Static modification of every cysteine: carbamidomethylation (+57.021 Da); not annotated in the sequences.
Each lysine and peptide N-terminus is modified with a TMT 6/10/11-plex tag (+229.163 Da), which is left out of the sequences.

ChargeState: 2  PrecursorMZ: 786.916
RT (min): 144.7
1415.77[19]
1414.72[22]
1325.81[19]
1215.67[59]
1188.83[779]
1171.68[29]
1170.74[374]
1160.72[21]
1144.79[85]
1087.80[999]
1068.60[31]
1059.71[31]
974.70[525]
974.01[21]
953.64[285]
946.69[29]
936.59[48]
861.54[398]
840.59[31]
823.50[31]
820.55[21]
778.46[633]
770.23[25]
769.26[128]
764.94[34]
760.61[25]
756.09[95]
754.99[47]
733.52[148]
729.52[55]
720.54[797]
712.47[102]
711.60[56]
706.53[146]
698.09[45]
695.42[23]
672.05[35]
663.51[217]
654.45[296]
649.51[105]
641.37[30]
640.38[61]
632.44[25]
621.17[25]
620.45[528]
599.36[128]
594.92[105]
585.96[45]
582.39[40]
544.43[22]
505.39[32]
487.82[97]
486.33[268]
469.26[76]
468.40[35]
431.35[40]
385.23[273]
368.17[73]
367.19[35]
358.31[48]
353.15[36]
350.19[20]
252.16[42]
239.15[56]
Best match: QFDIQLLTHND
Estimated confidence: firm
Modified residues: only the fixed ones
Chemical formula: C67[13C]4H110N17[15N]O22
Source protein: Glutamate--cysteine ligase regulatory subunit (GCLM, P48507)
Fragment matches: 385.23 [y3], 486.33 [y4], 599.36 [y5], 712.47 [y6], 840.59 [y7], 953.64 [y8], 1068.60 [y9], 1215.67 [y10], 358.31 [b1], 505.39 [b2], 620.45 [b3], 733.52 [b4], 861.54 [b5], 974.70 [b6], 1087.80 [b7], 1188.83 [b8], 1325.81 [b9], 663.51 [b9(2+)], 720.54 [b10(2+)], 367.19 [y3-18], 368.17 [y3-17], 469.26 [y4-17], 582.39 [y5-17], 695.42 [y6-17], 823.50 [y7-17], 936.59 [y8-17], 1170.74 [b8-18], 654.45 [b9-18(2+)], 946.69 [a6], 1059.71 [a7]

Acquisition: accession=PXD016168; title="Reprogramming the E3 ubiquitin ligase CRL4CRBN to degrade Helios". Species of origin: Homo sapiens. Sample conditions: run type: fraction series; strain: Jurkat; material: cells; health: T-cell acute lymphoblastic leukemia cell line; time: 4 hours; tmt channels: vehicle (DMSO) x3, ALV1 1 µM, ALV2 1 µM; fraction: 19. The peptides come from proteins digested with trypsin. Acquisition: CID on Orbitrap Fusion Lumos. Fragment m/z values are accurate only to about 0.5.